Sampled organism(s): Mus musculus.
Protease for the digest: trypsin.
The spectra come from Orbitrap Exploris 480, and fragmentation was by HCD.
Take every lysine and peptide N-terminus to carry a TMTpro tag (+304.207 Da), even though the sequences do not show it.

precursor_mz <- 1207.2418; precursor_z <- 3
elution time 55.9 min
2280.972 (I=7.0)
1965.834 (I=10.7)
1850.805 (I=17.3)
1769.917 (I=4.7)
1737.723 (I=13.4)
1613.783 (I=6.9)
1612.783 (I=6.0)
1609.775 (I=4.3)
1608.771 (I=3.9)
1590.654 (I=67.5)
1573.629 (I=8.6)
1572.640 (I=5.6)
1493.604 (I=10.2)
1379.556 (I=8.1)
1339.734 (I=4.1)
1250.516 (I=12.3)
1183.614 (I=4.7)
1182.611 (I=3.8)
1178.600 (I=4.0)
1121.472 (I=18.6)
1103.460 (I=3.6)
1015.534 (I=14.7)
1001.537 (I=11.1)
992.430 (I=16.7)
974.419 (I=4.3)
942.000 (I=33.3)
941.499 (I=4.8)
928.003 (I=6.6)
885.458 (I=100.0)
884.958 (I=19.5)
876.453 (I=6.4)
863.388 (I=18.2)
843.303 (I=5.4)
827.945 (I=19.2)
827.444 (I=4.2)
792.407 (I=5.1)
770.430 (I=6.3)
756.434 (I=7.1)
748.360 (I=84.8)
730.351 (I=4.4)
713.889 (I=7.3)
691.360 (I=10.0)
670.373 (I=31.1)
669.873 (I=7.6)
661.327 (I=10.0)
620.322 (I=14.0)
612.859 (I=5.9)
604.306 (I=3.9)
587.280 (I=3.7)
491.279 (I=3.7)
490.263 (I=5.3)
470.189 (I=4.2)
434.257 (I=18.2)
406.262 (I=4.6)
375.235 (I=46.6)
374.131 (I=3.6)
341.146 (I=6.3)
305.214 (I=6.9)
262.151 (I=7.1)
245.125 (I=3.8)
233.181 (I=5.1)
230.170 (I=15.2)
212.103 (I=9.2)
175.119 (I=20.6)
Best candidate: EGEATKDSLDDLFPNEEEEDSGNDLSR (firm, 99%)
Mass error: +2.6 ppm
Share of listed intensity explained: 86%
Bond coverage: 26 of 26
Protein: Kinesin light chain 4 (Klc4, Q9DBS5)
Organism: Mus musculus
Neutral mass: 3618.704 Da
Residues the ladder does not order: none
Explained peaks: b11^2+ at 885.46, y7 at 748.36, y14 at 1590.65, y3 at 375.24, b12^2+ at 942.00, b7^2+ at 670.37, y1 at 175.12, b10^2+ at 827.95, y10 at 1121.47, b1 at 434.26, y8 at 863.39, y16 at 1850.81, y9 at 992.43, b13^2+ at 1015.53, b3 at 620.32, y15 at 1737.72, y11 at 1250.52, y17 at 1965.83, y13 at 1493.60, y6 at 661.33, b4 at 691.36, int(PN) at 212.10, y14-NH3 at 1573.63, y12 at 1379.56, b8^2+ at 713.89, y2 at 262.15, y20 at 2280.97, whole tag at 305.21, b11-H2O^2+ at 876.45, b9^2+ at 770.43, int(PNE) at 341.15, b6^2+ at 612.86, y14-H2O at 1572.64, y4 at 490.26, b5 at 792.41, b11 at 1769.92, a1 at 406.26, y7-H2O at 730.35, y9-H2O at 974.42, int(PNEE) at 470.19, b7 at 1339.73, y5 at 604.31, y2-NH3 at 245.13, b2 at 491.28, y5-NH3 at 587.28, int(DSGN) at 374.13, y10-H2O at 1103.46